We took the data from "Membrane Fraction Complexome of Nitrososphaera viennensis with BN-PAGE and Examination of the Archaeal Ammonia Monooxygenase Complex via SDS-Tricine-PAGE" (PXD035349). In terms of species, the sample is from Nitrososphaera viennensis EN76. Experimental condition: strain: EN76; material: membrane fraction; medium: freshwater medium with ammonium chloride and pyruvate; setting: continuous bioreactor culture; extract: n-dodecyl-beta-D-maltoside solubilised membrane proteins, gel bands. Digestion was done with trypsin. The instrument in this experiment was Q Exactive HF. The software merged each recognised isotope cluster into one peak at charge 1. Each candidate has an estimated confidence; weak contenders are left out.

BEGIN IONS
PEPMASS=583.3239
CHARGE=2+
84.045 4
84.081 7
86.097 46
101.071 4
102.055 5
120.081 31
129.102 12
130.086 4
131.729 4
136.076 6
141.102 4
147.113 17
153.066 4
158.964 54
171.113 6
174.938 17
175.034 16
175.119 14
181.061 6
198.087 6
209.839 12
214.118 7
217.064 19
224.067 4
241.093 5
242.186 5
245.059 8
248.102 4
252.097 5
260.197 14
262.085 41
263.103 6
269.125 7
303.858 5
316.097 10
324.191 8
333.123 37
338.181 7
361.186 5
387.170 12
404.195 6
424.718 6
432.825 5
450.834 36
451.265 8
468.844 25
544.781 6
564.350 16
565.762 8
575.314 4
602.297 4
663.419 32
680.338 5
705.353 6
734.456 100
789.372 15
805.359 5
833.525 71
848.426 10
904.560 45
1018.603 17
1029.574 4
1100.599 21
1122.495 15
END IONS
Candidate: M(+15.99)NAVAVLLYR
Match probability: 99%
Calculated monoisotopic mass: 1164.6325 Da | Error: +0.6 ppm | Share of listed intensity explained: 50%
Ions assigned: L/I immonium = 86.097; Y immonium = 136.076; AV internal = 171.113; y1 = 175.119; b2-CH4SO = 198.087; b2-NH3 = 245.059; b2 = 262.085; b3-CH4SO = 269.125; b3-NH3 = 316.097; b3 = 333.123; y2 = 338.181; y3 = 451.265; y4 = 564.350; b6 = 602.297; y5 = 663.419; y6 = 734.456; y7 = 833.525; y8 = 904.560; y9 = 1018.603